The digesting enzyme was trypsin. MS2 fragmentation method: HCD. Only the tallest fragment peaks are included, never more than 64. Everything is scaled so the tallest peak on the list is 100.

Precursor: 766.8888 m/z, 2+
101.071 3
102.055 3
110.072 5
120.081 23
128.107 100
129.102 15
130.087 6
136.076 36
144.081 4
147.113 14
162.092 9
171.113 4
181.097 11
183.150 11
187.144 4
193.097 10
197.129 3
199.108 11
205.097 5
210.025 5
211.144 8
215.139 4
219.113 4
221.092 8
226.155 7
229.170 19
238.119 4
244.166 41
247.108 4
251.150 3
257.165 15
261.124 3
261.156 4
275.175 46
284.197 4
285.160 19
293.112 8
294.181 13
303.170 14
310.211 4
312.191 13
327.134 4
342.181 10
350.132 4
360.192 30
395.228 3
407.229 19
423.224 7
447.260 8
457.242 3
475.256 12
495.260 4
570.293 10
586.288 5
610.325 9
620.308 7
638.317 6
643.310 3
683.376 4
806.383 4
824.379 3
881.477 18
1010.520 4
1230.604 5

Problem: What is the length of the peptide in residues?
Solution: 12 residues in total.

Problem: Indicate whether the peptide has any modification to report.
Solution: Yes. Modification list: acetylation on the N-terminus.

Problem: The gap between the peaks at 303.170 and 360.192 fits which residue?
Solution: The interval measures 57.022 and matches glycine (G), residue mass 57.021.

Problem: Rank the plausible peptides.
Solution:
1) (ac)-LFGYEPTIYYPK (prob. 0.99)

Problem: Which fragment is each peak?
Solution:
  102.055 imm(E)
  120.081 imm(F)
  128.107 a1
  129.102 y1-H2O
  130.087 y1-NH3
  136.076 imm(Y)
  147.113 y1
  171.113 int PT-CO
  181.097 int PT-H2O
  187.144 int TI-CO
  193.097 int GY-CO
  197.129 int TI-H2O
  199.108 int PT
  205.097 int FG
  215.139 int TI
  221.092 int GY
  226.155 y2-H2O
  244.166 y2
  261.124 int YP
  275.175 a2
  285.160 b2-H2O
  293.112 int YE
  294.181 int PTI-H2O
  303.170 b2
  312.191 int PTI
  327.134 int YY
  342.181 b3-H2O
  350.132 int GYE
  360.192 b3
  407.229 y3
  475.256 int PTIY
  570.293 y4
  638.317 int PTIYY
  683.376 y5
  881.477 y7
  1010.520 y8
  1230.604 y10

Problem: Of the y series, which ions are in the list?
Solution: y1, y2, y3, y4, y5, y7, y8 and y10.

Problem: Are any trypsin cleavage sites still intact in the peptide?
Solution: None present.

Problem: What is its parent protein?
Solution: NAD(P)H-hydrate epimerase (NAXE, Q8NCW5), residues 133 to 144.

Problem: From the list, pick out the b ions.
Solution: b2 and b3.